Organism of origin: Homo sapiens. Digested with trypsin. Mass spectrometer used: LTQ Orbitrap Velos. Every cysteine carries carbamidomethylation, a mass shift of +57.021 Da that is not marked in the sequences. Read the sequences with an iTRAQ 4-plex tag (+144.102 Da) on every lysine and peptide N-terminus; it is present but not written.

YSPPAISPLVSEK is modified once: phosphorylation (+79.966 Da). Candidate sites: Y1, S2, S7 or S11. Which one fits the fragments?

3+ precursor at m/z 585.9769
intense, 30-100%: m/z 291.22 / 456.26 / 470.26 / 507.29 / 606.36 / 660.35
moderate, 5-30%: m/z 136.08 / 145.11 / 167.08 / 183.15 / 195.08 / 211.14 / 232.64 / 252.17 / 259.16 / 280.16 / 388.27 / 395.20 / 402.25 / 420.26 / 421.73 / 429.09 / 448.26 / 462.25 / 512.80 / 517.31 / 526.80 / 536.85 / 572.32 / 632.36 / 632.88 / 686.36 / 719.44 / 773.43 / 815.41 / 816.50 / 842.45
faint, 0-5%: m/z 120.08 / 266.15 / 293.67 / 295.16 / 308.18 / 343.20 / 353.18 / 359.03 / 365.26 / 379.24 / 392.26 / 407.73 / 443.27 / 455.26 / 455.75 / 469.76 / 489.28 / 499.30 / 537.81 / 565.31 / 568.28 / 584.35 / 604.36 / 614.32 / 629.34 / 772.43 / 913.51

The site turns out to be S7: YSPPAIS[Phospho]PLVSEK. It is S7, and not S11, that fits y3 at 507.29, y4 at 606.36 and y5 at 719.44. Localization to S7 is in line with b2 at 395.20, b5 at 660.35 and b6 at 773.43; localization to S2 is not. Agreement with b2 at 395.20, b5 at 660.35 and b6 at 773.43 is found for S7 but not for Y1.

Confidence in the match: 99%
Explained peaks: 291.22 -> y1, 420.26 -> y2, 507.29 -> y3, 606.36 -> y4, 719.44 -> y5, 816.50 -> y6, 308.18 -> b1, 395.20 -> b2, 660.35 -> b5, 773.43 -> b6, 402.25 -> y2-18, 489.28 -> y3-18, 842.45 -> b7-98, 183.15 -> int PL-28, 211.14 -> int PL, 266.15 -> int PPA, 353.18 -> int SPPA, 379.24 -> int PPAI, 136.08 -> immonium Y, 145.11 -> whole tag